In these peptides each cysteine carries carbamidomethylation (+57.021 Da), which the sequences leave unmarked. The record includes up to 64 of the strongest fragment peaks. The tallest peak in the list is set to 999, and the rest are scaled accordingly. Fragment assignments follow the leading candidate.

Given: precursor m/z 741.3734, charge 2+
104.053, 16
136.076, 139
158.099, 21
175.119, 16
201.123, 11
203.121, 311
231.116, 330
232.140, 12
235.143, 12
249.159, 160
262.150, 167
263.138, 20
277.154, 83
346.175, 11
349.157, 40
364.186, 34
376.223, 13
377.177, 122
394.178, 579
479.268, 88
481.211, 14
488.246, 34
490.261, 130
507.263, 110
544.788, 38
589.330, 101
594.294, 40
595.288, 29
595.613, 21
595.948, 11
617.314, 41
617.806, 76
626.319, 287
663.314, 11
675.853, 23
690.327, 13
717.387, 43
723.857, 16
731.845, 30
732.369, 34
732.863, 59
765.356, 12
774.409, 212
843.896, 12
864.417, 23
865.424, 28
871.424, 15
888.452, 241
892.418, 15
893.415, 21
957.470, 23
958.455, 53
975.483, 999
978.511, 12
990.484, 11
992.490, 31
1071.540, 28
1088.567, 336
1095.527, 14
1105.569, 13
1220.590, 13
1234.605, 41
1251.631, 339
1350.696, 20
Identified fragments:
  104.05 immonium M
  136.08 immonium Y
  175.12 y1
  201.12 int IS
  203.12 a2
  231.12 b2
  235.14 int VY-CO
  249.16 int YI-CO
  262.15 y2
  263.14 int VY
  277.15 int YI
  346.18 int YIS-H2O
  364.19 int YIS
  376.22 int VYI
  377.18 y3
  394.18 b3
  479.27 a4
  488.25 y9++
  490.26 y4
  507.26 b4
  544.79 y10++
  589.33 y5
  594.29 b5
  617.31 y11-H2O++
  617.81 y11-NH3++
  626.32 y11++
  675.85 y12++
  690.33 b6-H2O
  717.39 y6
  732.37 precursor-H2O++
  732.86 precursor-NH3++
  765.36 b7
  774.41 y7
  865.42 a8
  871.42 y8-NH3
  888.45 y8
  893.42 b8
  957.47 y9-H2O
  958.46 y9-NH3
  975.48 y9
  992.49 b9
  1071.54 y10-NH3
  1088.57 y10
  1105.57 b10
  1220.59 b11
  1234.61 y11-NH3
  1251.63 y11
  1350.70 y12
Candidate sequences:
  MVYISNGQVLDSR - firm
Elemental formula: C63H104N18O21S; Theoretical neutral mass: 1480.7344 Da; Precursor error: -1.5 ppm; Bonds covered: 12 of 12

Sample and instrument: Sample details: run type: standard. The data were collected using HCD fragmentation. The peptides are synthetic standards.